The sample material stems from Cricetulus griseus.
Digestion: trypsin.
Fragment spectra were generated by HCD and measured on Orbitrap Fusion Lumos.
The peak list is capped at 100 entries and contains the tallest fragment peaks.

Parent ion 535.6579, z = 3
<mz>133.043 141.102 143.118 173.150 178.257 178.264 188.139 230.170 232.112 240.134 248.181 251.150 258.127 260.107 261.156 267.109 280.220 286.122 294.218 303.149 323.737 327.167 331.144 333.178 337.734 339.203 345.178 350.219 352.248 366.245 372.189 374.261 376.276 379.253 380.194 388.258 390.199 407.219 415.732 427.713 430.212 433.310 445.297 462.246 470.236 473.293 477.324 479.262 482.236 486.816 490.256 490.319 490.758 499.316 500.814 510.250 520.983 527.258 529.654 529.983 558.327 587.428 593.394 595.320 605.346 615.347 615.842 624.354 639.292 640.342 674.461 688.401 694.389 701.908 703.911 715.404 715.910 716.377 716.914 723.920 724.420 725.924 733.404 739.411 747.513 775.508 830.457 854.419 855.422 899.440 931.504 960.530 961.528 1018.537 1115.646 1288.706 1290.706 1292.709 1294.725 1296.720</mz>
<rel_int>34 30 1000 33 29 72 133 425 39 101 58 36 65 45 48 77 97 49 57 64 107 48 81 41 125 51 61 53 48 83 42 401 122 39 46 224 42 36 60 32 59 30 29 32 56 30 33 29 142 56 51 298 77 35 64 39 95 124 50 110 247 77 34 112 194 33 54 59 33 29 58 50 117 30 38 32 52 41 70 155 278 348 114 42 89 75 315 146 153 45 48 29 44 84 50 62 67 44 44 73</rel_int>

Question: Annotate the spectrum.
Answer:
- 376.276: y1 +K[TMT6plex]
- 490.319: y2 +N
- 605.346: y3 +D
- 733.404: y4 +Q
- 830.457: y5 +P
- 415.732: y5++
- 931.504: y6 +T
- 1018.537: y7 +S
- 587.428: b1 +[TMT6plex]-K[TMT6plex]
- 294.218: b1++
- 674.461: b2 +S
- 337.734: b2++
- 775.508: b3 +T
- 388.258: b3++
- 500.814: b5++ +PQ
- 1115.646: b6 +D
- 558.327: b6++
- 615.347: b7++ +N
- 473.293: y2-NH3
- 716.377: y4-NH3
- 407.219: y5-NH3++
- 379.253: b3-H2O++
- 747.513: a3
- 529.654: precursor-H2O+++
- 529.983: precursor-NH3+++
- 327.167: internal TPQ
- 230.170: intact tag

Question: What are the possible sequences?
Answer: [TMT6plex]-K[TMT6plex]STPQDNK[TMT6plex] 99%

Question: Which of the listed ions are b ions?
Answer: b1, b2, b3, b5, b6 and b7.

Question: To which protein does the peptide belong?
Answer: F-box/WD repeat-containing protein 10 (I79_001758, G3GVL6), residues 638 to 645; the same sequence is also encoded elsewhere (other genes: 2).